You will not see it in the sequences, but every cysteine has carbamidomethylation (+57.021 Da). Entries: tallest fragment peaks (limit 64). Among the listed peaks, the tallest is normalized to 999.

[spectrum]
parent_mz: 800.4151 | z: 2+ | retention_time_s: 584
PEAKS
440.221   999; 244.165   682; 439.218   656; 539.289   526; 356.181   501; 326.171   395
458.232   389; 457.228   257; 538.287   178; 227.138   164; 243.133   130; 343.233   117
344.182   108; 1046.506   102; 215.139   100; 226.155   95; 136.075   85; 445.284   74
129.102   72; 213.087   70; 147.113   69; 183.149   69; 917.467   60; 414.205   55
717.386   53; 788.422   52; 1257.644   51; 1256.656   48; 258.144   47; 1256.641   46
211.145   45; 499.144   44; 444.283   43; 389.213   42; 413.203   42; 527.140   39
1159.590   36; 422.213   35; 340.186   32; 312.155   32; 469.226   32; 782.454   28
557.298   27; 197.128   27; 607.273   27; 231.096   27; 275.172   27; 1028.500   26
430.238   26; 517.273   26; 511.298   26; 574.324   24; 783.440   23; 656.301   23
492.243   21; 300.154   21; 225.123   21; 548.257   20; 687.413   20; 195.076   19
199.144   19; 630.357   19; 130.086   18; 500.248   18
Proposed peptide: ELTPLEEASLQNQK (confidence 0.99)
Mods: none
Precursor mass error: +0.3 ppm
Intensity explained: 21%
Bonds covered: 12 of 13
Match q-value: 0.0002
Fragment matches: 129.10 -> y1-H2O; 130.09 -> y1-NH3; 147.11 -> y1; 215.14 -> a2; 225.12 -> b2-H2O; 243.13 -> b2; 258.14 -> y2-NH3; 275.17 -> y2; 326.17 -> b3-H2O; 344.18 -> b3; 389.21 -> y3; 500.25 -> y4-NH3; 517.27 -> y4; 630.36 -> y5; 717.39 -> y6; 788.42 -> y7; 917.47 -> y8; 1028.50 -> y9-H2O; 1046.51 -> y9; 1159.59 -> y10; 1256.64 -> y11; 1257.64 -> y11 iso1

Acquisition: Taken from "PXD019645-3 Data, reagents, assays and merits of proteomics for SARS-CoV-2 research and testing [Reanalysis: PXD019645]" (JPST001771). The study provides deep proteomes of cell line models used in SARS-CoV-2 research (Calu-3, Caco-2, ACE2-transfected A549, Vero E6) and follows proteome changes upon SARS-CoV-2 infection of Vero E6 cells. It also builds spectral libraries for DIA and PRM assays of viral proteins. Experimental condition: material: cells. Digested with trypsin. The measurements were made on Orbitrap Fusion Lumos.